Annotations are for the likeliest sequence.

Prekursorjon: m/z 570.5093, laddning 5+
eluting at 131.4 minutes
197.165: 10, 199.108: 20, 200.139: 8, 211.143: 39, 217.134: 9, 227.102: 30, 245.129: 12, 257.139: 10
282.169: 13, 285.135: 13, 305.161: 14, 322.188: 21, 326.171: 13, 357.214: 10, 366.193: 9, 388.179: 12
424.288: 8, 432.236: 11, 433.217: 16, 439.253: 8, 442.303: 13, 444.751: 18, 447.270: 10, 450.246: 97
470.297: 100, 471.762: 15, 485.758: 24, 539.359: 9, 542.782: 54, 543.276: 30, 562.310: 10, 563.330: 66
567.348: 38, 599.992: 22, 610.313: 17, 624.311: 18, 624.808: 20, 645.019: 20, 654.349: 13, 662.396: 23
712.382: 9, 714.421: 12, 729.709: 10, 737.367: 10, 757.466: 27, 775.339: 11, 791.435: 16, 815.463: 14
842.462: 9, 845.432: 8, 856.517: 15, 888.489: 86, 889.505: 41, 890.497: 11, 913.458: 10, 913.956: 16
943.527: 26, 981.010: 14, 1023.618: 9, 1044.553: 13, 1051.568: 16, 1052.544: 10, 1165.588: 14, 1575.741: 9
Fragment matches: 322.188 [y(2)]; 450.246 [y(3)]; 563.330 [y(4)]; 282.169 [y(4)++]; 662.396 [y(5)]; 791.435 [y(6)]; 888.489 [y(7)]; 444.751 [y(7)++]; 1051.568 [y(8)]; 1165.588 [y(9)]; 1575.741 [y(13)]; 913.458 [y(15)++]; 712.382 [y(18)+++]; 357.214 [b(3)]; 470.297 [b(4)]; 567.348 [b(5)]; 714.421 [b(6)]; 1023.618 [b(9)]; 842.462 [b(15)++]; 599.992 [b(16)+++]; 981.010 [b(17)++]; 654.349 [b(17)+++]; 729.709 [b(19)+++]; 305.161 [y(2)-NH3]; 432.236 [y(3)-H2O]; 433.217 [y(3)-NH3]; 211.143 [b(2)-NH3]; 890.497 [b(16)-H2O++]; 442.303 [a(4)]; 199.108 [internal-PE-CO]; 217.134 [internal-PF-CO]; 227.102 [internal-PE]; 245.129 [internal-PF]; 326.171 [internal-PEV]; 439.253 [internal-VELP]; 447.270 [internal-PLVH]; 913.956 [y(15)++ isotope]
Suggested sequence: KVELPFPLVHIDTGHNYPEVIQFR - 0.99
Modifications: none
Chemical formula: C134H202N34O35
Monoisotopic mass: 2847.5072 Da
Error: +1.0 ppm
Bond coverage: 14 of 23
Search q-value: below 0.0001
Protein: Sulfate adenylyltransferase subunit 2 (cysD, Q1LJJ0)
Location: 75-98

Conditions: Sample origin: Cupriavidus metallidurans CH34. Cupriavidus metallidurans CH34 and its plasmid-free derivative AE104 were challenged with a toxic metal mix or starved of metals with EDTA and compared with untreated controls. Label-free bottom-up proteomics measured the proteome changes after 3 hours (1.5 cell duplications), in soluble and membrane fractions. Sample conditions: medium: Tris-buffered mineral salt medium with sodium gluconate. The proteins underwent trypsin digestion. Setup: Orbitrap Exploris 480, HCD.